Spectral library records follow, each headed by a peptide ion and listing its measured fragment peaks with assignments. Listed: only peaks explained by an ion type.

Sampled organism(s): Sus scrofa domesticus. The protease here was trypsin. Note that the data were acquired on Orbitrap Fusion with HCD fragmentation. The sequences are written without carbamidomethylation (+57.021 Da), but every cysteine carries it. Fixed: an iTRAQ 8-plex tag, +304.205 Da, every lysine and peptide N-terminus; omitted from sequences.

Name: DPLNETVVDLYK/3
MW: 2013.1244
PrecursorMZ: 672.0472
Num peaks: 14
136.076 22 Y immonium
420.235 100 b1
451.314 89 y1
517.289 18 b2
614.378 39 y2
630.373 36 b3
727.467 11 y3
744.419 21 b4
842.488 19 y4
873.459 15 b5
941.557 12 y5
956.495 28 b6-H2O
974.507 17 b6
1073.586 12 b7
Posterior probability: 0.99

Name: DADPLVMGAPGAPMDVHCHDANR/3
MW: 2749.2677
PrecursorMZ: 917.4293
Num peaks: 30
110.071 11 H immonium
155.082 14 int. PG
175.119 16 y1
189.069 6 int. MG
226.119 13 int. GAP
344.128 12 int. PMD
360.199 20 y3
420.235 23 b1
455.193 7 y7++
475.225 8 y4
491.273 11 b2
569.233 5 int. PGAPMD
606.299 100 b3
612.285 12 y5
676.286 16 y11++
703.354 15 b4
772.317 18 y6
788.445 10 a5
788.840 11 y14++
816.436 57 b5
887.511 6 a6
909.361 15 y7
915.505 33 b6
1008.442 18 y8
1046.544 6 b7
1103.562 9 b8
1123.464 6 y9
1174.601 10 b9
1351.558 17 y11
1576.678 10 y14
Posterior probability: 0.99

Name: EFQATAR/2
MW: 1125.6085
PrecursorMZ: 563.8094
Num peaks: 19
158.092 24 y1-NH3
175.119 100 y1
229.130 19 y2-NH3
246.156 13 y2
330.177 12 y3-NH3
347.210 8 y3
401.216 8 y4-NH3
406.257 10 a1
418.240 20 y4
434.250 87 b1
529.275 13 y5-NH3
546.301 21 y5
553.326 9 a2
554.802 8 prec-H2O++
581.319 25 b2
693.369 71 y6
709.378 33 b3
780.412 20 b4
863.449 9 b5-H2O
Posterior probability: 0.99

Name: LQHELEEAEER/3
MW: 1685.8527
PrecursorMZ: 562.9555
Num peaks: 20
110.072 63 H immonium
158.093 11 y1-NH3
175.119 47 y1
239.114 8 int. HE-CO
249.098 11 int. HE-H2O
267.109 11 int. HE
304.162 35 y2
342.209 33 b3++
390.298 12 a1
406.730 32 b4++
418.292 83 b1
463.274 10 b5++
504.240 21 y4
518.360 13 a2
546.352 100 b2
633.283 21 y5
762.326 30 y6
875.411 51 y7
986.444 11 y8-H2O
1004.454 27 y8
Posterior probability: 0.99